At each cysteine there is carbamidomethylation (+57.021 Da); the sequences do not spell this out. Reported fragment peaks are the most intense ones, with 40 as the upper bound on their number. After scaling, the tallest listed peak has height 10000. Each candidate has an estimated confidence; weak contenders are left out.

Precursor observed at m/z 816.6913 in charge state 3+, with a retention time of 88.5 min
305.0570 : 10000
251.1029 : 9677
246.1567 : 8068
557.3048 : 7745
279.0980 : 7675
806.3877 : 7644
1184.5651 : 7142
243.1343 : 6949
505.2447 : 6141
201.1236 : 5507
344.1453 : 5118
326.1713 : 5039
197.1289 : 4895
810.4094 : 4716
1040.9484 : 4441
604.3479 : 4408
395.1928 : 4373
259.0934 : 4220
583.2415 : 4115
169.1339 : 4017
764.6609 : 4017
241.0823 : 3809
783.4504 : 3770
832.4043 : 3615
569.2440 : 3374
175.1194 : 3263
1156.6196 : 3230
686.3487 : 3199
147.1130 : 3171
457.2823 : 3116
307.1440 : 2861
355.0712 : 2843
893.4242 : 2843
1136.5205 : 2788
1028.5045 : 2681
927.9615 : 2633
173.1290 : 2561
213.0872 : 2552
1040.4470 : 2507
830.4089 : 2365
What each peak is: 806.3877 is y(7), 505.2447 is y(4), 583.2415 is b(10)++, 764.6609 is y(19)+++, 147.1130 is y(1), 307.1440 is y(2), 893.4242 is y(8), 1136.5205 is y(10)
Putative peptide: VGPDSVQCYHFGWSPGFPTCK + a sodium ion in place of a proton (+21.982 Da) (site open), probability 0.40

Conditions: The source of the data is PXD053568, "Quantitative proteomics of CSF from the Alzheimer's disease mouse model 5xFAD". The biological material was derived from Mus musculus. Experimental condition: material: cerebrospinal fluid. Digestion enzyme: trypsin. Fragmentation by HCD; spectra measured on Q Exactive HF.